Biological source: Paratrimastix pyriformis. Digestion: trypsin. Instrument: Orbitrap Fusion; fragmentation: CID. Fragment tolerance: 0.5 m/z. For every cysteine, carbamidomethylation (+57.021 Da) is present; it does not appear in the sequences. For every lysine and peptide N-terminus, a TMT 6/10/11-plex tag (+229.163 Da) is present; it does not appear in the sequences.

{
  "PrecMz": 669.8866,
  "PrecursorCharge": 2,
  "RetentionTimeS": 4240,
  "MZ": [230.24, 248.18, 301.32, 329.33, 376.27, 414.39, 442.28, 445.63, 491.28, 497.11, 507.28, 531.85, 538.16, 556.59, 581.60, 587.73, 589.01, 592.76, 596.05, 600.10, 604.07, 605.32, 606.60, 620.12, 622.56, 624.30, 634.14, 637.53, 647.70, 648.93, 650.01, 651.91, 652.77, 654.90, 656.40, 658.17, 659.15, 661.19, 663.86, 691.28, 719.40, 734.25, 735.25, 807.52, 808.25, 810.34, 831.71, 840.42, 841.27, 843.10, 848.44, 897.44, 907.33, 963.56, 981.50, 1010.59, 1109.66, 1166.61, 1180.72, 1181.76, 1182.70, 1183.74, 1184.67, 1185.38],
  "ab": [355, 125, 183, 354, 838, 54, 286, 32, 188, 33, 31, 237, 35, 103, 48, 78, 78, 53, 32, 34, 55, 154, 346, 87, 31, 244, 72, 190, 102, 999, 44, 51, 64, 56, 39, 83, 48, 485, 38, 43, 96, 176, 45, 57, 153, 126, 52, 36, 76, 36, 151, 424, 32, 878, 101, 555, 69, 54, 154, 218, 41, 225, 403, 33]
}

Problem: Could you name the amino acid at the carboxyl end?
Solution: K = lysine.

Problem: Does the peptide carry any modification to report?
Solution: No reportable modification.

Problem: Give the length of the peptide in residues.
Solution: Number of residues: 7.

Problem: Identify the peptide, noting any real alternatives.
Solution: VIYNEDK
Assignment confidence: 99%

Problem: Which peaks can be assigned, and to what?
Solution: 301.32 -> a1 | 329.33 -> b1 | 376.27 -> y1 | 414.39 -> a2 | 442.28 -> b2 | 491.28 -> y2 | 605.32 -> b3 | 661.19 -> prec-H2O++ | 719.40 -> b4 | 734.25 -> y4 | 735.25 -> y4 M+1 | 848.44 -> b5 | 897.44 -> y5 | 963.56 -> b6 | 1010.59 -> y6

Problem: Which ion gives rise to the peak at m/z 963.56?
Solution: What appears at m/z 963.56 is b6, namely the first 6 residues (VIYNED), charge 1+.

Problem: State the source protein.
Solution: 60S ribosomal protein L4-B (PAPYR_3199, A0ABQ8UQ40), residues 795 to 801.